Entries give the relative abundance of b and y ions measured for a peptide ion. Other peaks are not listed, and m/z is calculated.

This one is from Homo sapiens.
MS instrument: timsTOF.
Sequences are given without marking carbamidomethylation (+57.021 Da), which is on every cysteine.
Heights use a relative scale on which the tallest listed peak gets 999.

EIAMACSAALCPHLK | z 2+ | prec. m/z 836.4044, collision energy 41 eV
    [243.13]=638 = b2
    [314.17]=999 = b3
    [445.21]=761 = b4
    [494.31]=530 = y4
    [516.25]=884 = b5
    [654.34]=561 = y5
    [676.28]=315 = b6
    [767.42]=645 = y6
    [834.35]=492 = b8
    [838.46]=369 = y7
    [905.39]=515 = b9
    [909.50]=461 = y8
    [996.53]=599 = y9
    [1018.47]=577 = b10
    [1156.56]=753 = y10
    [1227.60]=346 = y11
    [1429.67]=300 = y13

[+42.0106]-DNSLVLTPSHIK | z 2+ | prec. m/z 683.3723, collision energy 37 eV
    [260.20]=414 = y2
    [397.26]=999 = y3
    [682.39]=235 = y6
    [684.36]=285 = b6
    [785.40]=714 = b7
    [969.49]=342 = b9
    [1094.66]=178 = y10
    [1106.55]=407 = b10
    [1219.63]=606 = b11

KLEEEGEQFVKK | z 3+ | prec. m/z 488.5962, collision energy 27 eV
    [275.21]=999 = y2
    [371.23]=387 = b3
    [374.28]=910 = y3
    [408.19]=595 = b7++
    [418.24]=820 = y7++
    [482.76]=535 = y8++
    [500.27]=523 = b4
    [521.34]=874 = y4
    [611.80]=958 = y10++
    [629.31]=719 = b5
    [649.40]=773 = y5
    [659.34]=250 = b11++
    [668.34]=571 = y11++
    [686.34]=969 = b6
    [778.45]=357 = y6
    [815.38]=452 = b7
    [835.47]=464 = y7
    [943.44]=309 = b8
    [964.51]=535 = y8
    [1090.51]=214 = b9
    [1093.55]=321 = y9
    [1189.57]=250 = b10
    [1222.59]=280 = y10

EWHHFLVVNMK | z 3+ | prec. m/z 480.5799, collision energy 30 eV
    [278.15]=334 = y2
    [369.16]=347 = b5++
    [392.20]=454 = y3
    [425.70]=460 = b6++
    [453.19]=454 = b3
    [475.24]=256 = b7++
    [491.26]=999 = y4
    [494.28]=422 = y8++
    [524.77]=363 = b8++
    [562.81]=435 = y9++
    [581.79]=467 = b9++
    [590.25]=840 = b4
    [590.33]=834 = y5
    [655.84]=230 = y10++
    [703.42]=629 = y6
    [737.32]=191 = b5
    [850.40]=143 = b6
    [850.49]=107 = y7
    [949.47]=104 = b7
    [987.54]=204 = y8
    [1048.54]=156 = b8
    [1162.58]=130 = b9